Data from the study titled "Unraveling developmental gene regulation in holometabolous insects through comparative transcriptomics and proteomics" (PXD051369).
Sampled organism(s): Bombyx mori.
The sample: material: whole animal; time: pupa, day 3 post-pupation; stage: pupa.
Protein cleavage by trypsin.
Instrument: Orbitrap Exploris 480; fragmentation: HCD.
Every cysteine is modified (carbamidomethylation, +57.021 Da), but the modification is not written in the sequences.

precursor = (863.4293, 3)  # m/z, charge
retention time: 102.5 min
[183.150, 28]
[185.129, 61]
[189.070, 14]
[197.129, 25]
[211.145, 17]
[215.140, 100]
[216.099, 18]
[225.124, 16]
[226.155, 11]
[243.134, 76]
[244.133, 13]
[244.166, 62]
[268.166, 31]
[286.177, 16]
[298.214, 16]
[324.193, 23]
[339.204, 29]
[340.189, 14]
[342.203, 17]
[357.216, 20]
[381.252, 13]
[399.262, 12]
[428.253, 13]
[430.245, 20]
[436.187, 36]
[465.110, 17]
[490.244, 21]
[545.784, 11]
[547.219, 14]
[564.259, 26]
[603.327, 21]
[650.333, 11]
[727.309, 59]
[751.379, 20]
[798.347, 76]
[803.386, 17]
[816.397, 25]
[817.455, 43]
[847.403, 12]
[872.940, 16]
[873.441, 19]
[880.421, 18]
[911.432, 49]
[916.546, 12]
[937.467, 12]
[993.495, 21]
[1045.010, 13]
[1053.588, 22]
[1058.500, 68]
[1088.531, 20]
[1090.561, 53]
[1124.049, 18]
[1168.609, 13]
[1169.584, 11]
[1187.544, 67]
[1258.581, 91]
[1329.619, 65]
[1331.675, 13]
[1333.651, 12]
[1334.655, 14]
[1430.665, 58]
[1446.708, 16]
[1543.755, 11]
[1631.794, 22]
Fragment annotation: {"y3": 490.244, "y4": 603.327, "y6": 817.455, "y8": 1053.588, "y9": 1168.609, "y10": 1331.675, "y11": 1446.708, "y13": 1631.794, "y13^2+": 816.397, "y14^2+": 872.940, "y15^2+": 937.467, "y17^2+": 1045.010, "y18^2+": 1088.531, "y19^2+": 1124.049, "b2": 243.134, "b3": 342.203, "b18^2+": 993.495, "b2-H2O": 225.124, "b3-H2O": 324.193, "a2": 215.140, "y14^2+ iso1": 873.441}
Likeliest peptide: ELVASSQELGQDYDHVTLLWER
Match probability: 0.99
Molecular formula: C114H174N30O39 | Calculated monoisotopic mass: 2587.2554 Da | Backbone bonds with an ion: 14 of 21 | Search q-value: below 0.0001 | Stretches of unproven order: E1-L2, S6-Q7, G10-Q11, H15-V16, T17-L18, W20-R22